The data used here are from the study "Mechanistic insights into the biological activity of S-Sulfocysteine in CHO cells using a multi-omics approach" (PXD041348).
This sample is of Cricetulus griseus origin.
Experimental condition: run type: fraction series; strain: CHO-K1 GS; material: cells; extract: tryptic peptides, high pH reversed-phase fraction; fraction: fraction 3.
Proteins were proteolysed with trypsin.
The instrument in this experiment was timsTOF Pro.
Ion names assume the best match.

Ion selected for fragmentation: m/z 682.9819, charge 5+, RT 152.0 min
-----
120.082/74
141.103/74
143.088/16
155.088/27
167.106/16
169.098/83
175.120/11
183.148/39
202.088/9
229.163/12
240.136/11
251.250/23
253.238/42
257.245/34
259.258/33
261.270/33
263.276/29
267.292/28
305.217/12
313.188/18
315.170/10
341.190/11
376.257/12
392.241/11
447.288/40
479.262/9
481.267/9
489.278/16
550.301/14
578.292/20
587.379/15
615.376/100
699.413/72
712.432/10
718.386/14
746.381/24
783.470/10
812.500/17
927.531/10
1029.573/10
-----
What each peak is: y1 +R = 175.120; y4 +SNI = 489.278; y6 +PI = 699.413; y7 +I = 812.500; y8 +D = 927.531; b1 +[+304.2071]-A = 376.257; b2 +A = 447.288; b4 +PA = 615.376; b5 +P = 712.432; b6 +A = 783.470; internal APA = 240.136; internal AAAV = 313.188; internal PAPAAA = 479.262; immonium F = 120.082; whole tag = 305.217
Match: [+304.2071]-AAPAPAAAVAPPGPSAAPAPAAGVFTDIPISNIR
Conf.: 90%
Modifications: a TMTpro tag on the N-terminus | Molecular formula: C149[13C]7H249N39[15N]2O44 | Mass error: +1.4 ppm | Share of listed intensity explained: 40% | Bonds covered: 10 of 33 | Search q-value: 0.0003 | From protein: Acetyltransferase component of pyruvate dehydrogenase complex (Dlat, G3H2H5) | Species: Cricetulus griseus